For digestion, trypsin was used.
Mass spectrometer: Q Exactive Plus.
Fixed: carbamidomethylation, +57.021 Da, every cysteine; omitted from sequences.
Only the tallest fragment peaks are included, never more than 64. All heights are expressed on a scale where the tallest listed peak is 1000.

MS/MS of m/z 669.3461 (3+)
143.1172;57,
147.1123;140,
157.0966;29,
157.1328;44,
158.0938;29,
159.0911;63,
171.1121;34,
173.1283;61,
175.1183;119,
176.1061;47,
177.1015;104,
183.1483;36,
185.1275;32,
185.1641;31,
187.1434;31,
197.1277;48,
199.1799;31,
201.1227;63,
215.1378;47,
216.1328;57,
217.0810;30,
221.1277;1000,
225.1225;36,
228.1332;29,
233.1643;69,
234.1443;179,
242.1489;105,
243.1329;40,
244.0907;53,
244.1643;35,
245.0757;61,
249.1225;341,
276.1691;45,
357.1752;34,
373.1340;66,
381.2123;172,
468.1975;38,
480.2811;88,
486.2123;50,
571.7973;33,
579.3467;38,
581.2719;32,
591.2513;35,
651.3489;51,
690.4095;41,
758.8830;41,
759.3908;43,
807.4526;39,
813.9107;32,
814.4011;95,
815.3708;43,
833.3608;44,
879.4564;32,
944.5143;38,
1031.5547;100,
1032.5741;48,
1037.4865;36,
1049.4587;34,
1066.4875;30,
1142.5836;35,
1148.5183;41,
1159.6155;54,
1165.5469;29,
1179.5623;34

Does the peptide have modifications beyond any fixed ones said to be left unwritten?
The answer is no.

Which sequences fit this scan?
TFIQDEIQSHDIVVFSK
Estimated confidence: 0.99
Not ruled out: none

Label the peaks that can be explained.
a2 221.13
b2 249.12
y2 234.14
y3 381.21
y1 147.11
internal-IQ 242.15
y9 1031.55
y14-17^2 814.40
y4 480.28
internal-QDE 373.13
internal-DE 245.08
y2-18 216.13
y10 1159.62
internal-QD 244.09
internal-EI-28 215.14
y13^2 M+1 759.39
y13^2 758.88
internal-EI 243.13
y7 807.45
y8 944.51
y5 579.35
internal-EI-18 225.12
y10-17 1142.58
internal-IQD 357.18
y10-17^2 571.80
y15^2 879.46
y14-18^2 813.91
internal-DE-28 217.08